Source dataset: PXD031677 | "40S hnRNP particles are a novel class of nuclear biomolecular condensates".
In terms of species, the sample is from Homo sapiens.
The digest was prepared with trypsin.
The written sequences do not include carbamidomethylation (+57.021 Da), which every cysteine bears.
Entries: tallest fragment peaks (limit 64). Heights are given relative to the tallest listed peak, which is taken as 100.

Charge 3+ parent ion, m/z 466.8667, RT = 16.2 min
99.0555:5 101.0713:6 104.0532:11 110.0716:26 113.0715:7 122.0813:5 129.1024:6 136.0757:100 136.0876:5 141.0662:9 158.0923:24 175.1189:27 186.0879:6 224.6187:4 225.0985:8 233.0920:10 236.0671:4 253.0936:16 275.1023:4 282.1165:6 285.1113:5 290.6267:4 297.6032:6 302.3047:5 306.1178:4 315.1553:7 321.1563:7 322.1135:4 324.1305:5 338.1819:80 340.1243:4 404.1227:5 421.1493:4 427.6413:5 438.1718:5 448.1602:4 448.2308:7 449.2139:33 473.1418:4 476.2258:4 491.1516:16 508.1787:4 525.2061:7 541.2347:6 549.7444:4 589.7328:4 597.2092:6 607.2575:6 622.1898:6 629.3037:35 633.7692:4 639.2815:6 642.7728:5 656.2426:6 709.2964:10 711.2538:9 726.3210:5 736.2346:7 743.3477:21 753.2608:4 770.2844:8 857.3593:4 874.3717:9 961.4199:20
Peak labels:
175.12 → y1 +R
338.18 → y2 +Y
629.30 → y4 +YQ
315.16 → y4(2+)
743.35 → y5 +N
961.42 → y7 +SM
549.74 → y8(2+) +H
607.26 → y9(2+) +D
642.77 → y10(2+) +A
186.09 → b2 +NA
438.17 → b4 +DH
525.21 → b5 +S
656.24 → b6 +M
770.28 → b7 +N
321.16 → y2-17
448.23 → y3-18
449.21 → y3-17
726.32 → y5-17
857.36 → y6-17
541.23 → y8-17(2+)
633.77 → y10-18(2+)
421.15 → b4-17
508.18 → b5-17
753.26 → b7-17
158.09 → a2
225.10 → int HS
253.09 → int DH
322.11 → int DHS-18
324.13 → int ADH
340.12 → int DHS
101.07 → Q immonium
104.05 → M immonium
110.07 → H immonium
136.08 → Y immonium
ID: NADHSMNYQYR
Confidence: 99%
Calculated mass: 1397.5782 Da; Error: +0.0 ppm; Explained intensity: 74%; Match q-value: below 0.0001; Protein: Interleukin enhancer-binding factor 3 (ILF3, Q12906); Location: 884-894; Organism: Homo sapiens; Order taken from the database: Y8-Q9